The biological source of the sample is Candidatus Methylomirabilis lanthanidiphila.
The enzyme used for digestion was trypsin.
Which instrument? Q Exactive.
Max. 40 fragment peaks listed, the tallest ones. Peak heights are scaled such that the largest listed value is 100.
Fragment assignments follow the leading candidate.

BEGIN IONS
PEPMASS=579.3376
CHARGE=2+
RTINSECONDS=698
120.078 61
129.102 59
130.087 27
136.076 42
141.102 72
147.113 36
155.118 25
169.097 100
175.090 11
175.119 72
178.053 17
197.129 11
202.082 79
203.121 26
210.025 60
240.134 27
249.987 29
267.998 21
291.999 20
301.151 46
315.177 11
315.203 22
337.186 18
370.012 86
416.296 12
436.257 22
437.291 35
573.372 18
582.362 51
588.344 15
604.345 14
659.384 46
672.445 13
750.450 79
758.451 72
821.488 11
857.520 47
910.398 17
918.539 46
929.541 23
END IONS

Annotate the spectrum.
147.113 (y1 +K); 315.203 (y3 +PA); 582.362 (y6 +PVA); 750.450 (y8 +PA); 821.488 (y9 +A); 918.539 (y10 +P); 169.097 (b2 +AP); 240.134 (b3 +A); 337.186 (b4 +P); 129.102 (y1-H2O); 130.087 (y1-NH3); 141.102 (a2); 436.257 (int. PAPVA)

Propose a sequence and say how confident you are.
APAPAPAPVAPAK
Confidence in the match: 99%

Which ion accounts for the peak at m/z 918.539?
m/z: 918.539 | Ion: y10 | Description: the last 10 residues (PAPAPVAPAK), charge 1+

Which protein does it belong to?
Histone (MELA_02465, A0A564ZL73), residues 71 to 83.